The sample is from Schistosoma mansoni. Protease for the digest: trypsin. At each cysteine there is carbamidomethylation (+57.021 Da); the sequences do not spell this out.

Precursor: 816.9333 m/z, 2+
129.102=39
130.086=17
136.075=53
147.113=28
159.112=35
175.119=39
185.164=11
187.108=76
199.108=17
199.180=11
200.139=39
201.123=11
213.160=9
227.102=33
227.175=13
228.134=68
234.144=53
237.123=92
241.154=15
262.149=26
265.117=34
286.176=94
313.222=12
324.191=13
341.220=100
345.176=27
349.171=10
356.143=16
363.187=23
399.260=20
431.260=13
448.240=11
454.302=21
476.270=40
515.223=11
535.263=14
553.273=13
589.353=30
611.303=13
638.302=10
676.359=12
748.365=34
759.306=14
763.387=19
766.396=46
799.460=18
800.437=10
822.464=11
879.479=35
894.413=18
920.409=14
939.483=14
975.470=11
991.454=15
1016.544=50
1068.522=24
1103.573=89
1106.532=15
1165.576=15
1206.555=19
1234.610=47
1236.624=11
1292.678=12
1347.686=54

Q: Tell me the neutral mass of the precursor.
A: Multiplying (m/z − 1.00728) by 2 gives a neutral mass of 1631.852 Da.

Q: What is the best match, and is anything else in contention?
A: SVVLMSHLGRPDGHK (confidence 0.99)

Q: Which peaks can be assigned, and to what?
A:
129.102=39 [y_1-H2O]
130.086=17 [y_1-NH3]
136.075=53 [unassigned]
147.113=28 [y_1]
159.112=35 [a_2]
175.119=39 [unassigned]
185.164=11 [unassigned]
187.108=76 [b_2]
199.108=17 [unassigned]
199.180=11 [unassigned]
200.139=39 [unassigned]
201.123=11 [unassigned]
213.160=9 [unassigned]
227.102=33 [unassigned]
227.175=13 [unassigned]
228.134=68 [unassigned]
234.144=53 [unassigned]
237.123=92 [unassigned]
241.154=15 [unassigned]
262.149=26 [unassigned]
265.117=34 [unassigned]
286.176=94 [b_3]
313.222=12 [unassigned]
324.191=13 [unassigned]
341.220=100 [unassigned]
345.176=27 [unassigned]
349.171=10 [unassigned]
356.143=16 [unassigned]
363.187=23 [unassigned]
399.260=20 [b_4]
431.260=13 [unassigned]
448.240=11 [unassigned]
454.302=21 [unassigned]
476.270=40 [unassigned]
515.223=11 [unassigned]
535.263=14 [y_5-H2O]
553.273=13 [y_5]
589.353=30 [unassigned]
611.303=13 [unassigned]
638.302=10 [unassigned]
676.359=12 [unassigned]
748.365=34 [unassigned]
759.306=14 [unassigned]
763.387=19 [unassigned]
766.396=46 [y_7]
799.460=18 [unassigned]
800.437=10 [unassigned]
822.464=11 [unassigned]
879.479=35 [y_8]
894.413=18 [unassigned]
920.409=14 [unassigned]
939.483=14 [unassigned]
975.470=11 [unassigned]
991.454=15 [unassigned]
1016.544=50 [y_9]
1068.522=24 [unassigned]
1103.573=89 [y_10]
1106.532=15 [unassigned]
1165.576=15 [unassigned]
1206.555=19 [unassigned]
1234.610=47 [y_11]
1236.624=11 [unassigned]
1292.678=12 [b_12]
1347.686=54 [y_12]
Further peaks fit a co-eluting peptide: TYYSQAGDHYVDSK [z=2] - y_2 234.144, b_2 265.117, y_3 349.171, y_4 448.240, y_5 611.303, y_6 748.365, y_8 920.409